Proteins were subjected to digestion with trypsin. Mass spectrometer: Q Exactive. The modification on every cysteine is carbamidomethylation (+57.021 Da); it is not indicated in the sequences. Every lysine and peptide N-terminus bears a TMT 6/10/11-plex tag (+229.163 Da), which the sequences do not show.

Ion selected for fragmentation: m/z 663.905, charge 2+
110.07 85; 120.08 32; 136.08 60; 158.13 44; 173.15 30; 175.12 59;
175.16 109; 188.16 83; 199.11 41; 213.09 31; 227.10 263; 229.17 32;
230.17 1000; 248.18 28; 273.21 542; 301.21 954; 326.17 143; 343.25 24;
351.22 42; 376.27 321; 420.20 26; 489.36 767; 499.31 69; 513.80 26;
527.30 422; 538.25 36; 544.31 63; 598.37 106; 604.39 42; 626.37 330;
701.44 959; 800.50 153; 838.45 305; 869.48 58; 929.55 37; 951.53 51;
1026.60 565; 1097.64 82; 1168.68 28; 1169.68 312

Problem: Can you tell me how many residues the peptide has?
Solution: It contains 8 residues.

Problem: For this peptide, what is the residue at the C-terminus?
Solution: It is lysine (K).

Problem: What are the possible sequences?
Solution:
#1 APEVPDIK [99%]

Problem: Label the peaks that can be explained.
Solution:
- intact tag, 230.17
- y4+, 701.44
- b1+, 301.21
- y2+, 489.36
- y7+, 1026.60
- a1+, 273.21
- b3+, 527.30
- b4+, 626.37
- y1+, 376.27
- b6+, 838.45
- int PE, 227.10
- y5+, 800.50
- int PEV, 326.17
- a4+, 598.37
- a3+, 499.31
- b7+, 951.53
- y3+, 604.39
- y4++, 351.22
- int PE-CO, 199.11
- y6+, 929.55
- int PEVPD, 538.25
- int PD, 213.09
- y7++, 513.80

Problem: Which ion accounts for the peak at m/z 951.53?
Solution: m/z 951.53 represents b7+, namely the first 7 residues (APEVPDI), charge 1+.

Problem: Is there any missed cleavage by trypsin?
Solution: No missed sites.

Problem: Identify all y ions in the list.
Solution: y1, y2, y3, y4, y5, y6 and y7.